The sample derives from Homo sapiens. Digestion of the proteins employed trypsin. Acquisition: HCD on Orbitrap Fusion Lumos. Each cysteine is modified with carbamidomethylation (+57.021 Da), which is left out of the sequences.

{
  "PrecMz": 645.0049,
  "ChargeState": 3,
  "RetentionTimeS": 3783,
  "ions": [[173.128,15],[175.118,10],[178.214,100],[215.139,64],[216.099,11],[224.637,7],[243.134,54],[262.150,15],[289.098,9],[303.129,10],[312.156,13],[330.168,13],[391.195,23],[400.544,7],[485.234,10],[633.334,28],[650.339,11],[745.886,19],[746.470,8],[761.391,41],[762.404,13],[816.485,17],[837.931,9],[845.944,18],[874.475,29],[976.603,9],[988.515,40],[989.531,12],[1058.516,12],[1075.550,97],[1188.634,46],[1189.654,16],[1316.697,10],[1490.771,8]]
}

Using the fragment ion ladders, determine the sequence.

The precursor m/z of 645.0049 at charge 3+ translates to a neutral mass of 1931.993 Da.

y ladder from the C-terminus, baseline water + proton = 19.018:
y1 175.118: +156.100 = R
y2 262.150: +87.032 = S
y3 391.195: +129.045 = E
y ion 633.334: +242.139 = tentatively E + L/I, or K + N, order unknown
y ion 761.391: +128.057 = Q
y ion 874.475: +113.084 = L/I
y ion 988.515: +114.040 = N
y ion 1075.550: +87.035 = S
y ion 1188.634: +113.084 = L/I
y ion 1316.697: +128.063 = Q
y ion 1490.771: +174.074 = tentatively S + S
Delta mass, final y ion to intact peptide (MH+): 442.23 = a stretch of undetermined residues

b ions read from the N-terminal end; the starting point is a proton (1.007):
b2 243.134: +242.127 = tentatively E + L/I, or K + N, order unknown
b3 330.168: +87.034 = S

Between the cleavages of b 330.168 and y 1490.771, by the precursor mass: 113.07 = L/I

These singly charged ions give only part of the sequence: [242.127 Da]SL[174.074 Da]QLSNLQ[242.139 Da]ESR. L = Leu or Ile.

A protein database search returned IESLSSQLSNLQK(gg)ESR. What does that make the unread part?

IE accounts for the 242.127 gap (calc. 242.127).
SS accounts for the 174.074 gap (calc. 174.064).
K(gg) accounts for the 242.139 gap (calc. 242.138).
The peptide's calculated mass is 1931.991 Da.

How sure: near certain, 99%
Annotation: 175.118 = y1, 215.139 = a2, 216.099 = internal SQ, 243.134 = b2, 262.150 = y2, 303.129 = internal SSQ, 312.156 = b3-H2O, 330.168 = b3, 391.195 = y3, 633.334 = y4, 650.339 = y10-NH3++, 745.886 = y12++, 761.391 = y5, 845.944 = y14++, 874.475 = y6, 988.515 = y7, 1058.516 = y8-NH3, 1075.550 = y8, 1188.634 = y9, 1316.697 = y10, 1490.771 = y12